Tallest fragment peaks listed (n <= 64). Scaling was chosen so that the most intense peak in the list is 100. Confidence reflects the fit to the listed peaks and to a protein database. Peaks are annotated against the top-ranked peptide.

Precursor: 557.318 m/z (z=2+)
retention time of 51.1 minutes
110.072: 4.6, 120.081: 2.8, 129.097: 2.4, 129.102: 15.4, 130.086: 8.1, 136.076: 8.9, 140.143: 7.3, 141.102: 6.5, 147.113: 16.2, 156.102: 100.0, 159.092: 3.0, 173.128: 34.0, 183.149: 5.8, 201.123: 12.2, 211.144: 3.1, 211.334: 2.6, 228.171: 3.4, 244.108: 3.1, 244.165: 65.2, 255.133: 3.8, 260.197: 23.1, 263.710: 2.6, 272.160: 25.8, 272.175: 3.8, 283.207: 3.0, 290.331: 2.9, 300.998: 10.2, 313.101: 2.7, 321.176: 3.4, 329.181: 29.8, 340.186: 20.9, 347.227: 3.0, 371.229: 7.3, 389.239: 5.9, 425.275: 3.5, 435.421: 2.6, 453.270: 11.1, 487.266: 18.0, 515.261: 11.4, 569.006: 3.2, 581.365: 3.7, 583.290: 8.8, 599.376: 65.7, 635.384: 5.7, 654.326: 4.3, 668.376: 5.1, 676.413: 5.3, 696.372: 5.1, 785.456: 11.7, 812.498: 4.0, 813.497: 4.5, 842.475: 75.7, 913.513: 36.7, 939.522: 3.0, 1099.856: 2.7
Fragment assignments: 147.113: y_1; 260.197: y_2; 389.239: y_3; 599.376: y_5; 785.456: y_6; 842.475: y_7; 913.513: y_8; 272.160: b_2; 329.181: b_3; 515.261: b_4; 129.102: y_1-18; 130.086: y_1-17; 371.229: y_3-18; 581.365: y_5-18; 255.133: b_2-17; 173.128: a_1; 244.165: a_2; 487.266: a_4; 183.149: int(PL-28); 211.144: int(PL); 244.108: int(GW); 340.186: int(PLE); 453.270: int(PLEI); 159.092: imm W
ID: K(lac)AGWPLEIK (prob. 0.90)
PTMs: lactylation on K1 | Calculated monoisotopic mass: 1112.6230 Da | Bond coverage: 7 of 8

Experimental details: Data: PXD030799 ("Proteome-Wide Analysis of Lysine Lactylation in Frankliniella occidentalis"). Species sampled: Frankliniella sp. BIOUG14947-G11. Recorded for this sample: material: whole insect; extract: anti-lactyllysine immunoaffinity enrichment. Digest: trypsin. Peptides were fragmented with HCD and the spectra were recorded on Q Exactive HF.